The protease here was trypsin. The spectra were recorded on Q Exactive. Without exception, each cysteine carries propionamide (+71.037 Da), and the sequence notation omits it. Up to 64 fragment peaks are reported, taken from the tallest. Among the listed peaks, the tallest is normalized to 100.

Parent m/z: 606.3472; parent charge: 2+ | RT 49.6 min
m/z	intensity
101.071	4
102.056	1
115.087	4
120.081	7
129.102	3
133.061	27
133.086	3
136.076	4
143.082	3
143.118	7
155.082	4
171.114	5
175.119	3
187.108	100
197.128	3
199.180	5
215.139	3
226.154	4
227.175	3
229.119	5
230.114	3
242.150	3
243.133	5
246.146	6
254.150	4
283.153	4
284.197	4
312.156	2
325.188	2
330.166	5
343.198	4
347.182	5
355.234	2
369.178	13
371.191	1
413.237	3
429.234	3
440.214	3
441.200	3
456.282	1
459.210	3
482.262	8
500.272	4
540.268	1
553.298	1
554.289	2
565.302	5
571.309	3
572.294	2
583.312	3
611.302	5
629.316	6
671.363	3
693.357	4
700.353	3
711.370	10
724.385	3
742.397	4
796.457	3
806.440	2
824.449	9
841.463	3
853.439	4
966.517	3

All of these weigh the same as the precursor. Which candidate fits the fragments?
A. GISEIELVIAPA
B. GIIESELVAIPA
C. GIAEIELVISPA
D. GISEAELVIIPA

B; GIIESELVAIPA.

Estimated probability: 0.99
Annotation:
ion	m/z
E immonium	102.056
a2	143.118
b2	171.114
y2	187.108
internal-II-CO	199.180
internal-IE-CO	215.139
internal-II	227.175
internal-IE	243.133
b3	284.197
internal-IES-H2O	312.156
internal-IES	330.166
b4	413.237
internal-SELV	429.234
internal-IESE	459.210
b5-H2O	482.262
b5	500.272
b6-H2O	611.302
b6	629.316
b7-H2O	724.385
b7	742.397
b8	841.463